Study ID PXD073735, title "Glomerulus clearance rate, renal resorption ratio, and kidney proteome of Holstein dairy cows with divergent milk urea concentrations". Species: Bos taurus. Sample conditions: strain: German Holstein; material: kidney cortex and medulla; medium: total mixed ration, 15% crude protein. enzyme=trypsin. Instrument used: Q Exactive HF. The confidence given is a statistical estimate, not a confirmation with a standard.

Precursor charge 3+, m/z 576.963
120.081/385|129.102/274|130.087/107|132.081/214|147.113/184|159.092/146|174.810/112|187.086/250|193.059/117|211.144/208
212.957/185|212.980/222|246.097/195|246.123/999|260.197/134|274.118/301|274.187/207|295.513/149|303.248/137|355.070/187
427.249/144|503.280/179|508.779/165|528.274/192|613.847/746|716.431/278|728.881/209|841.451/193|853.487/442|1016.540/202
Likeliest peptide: SWNDPLYHLVTEVR
How sure: probable, 90%
Modified residues: none; Theoretical neutral mass: 1727.8631 Da; Backbone bonds with an ion: 6 of 13; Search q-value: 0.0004; Neutral mass: 1727.867 Da; Order taken from the database: S1-W2, N3-D4, P5-L6, L9-E12, V13-R14
Peak annotations: 246.123 is a2, 613.847 is y10^2+, 853.487 is y7, 274.118 is b2, 716.431 is y6, 211.144 is internal PL, 274.187 is y2, 508.779 is y8^2+, 159.092 is immonium W, 427.249 is y7^2+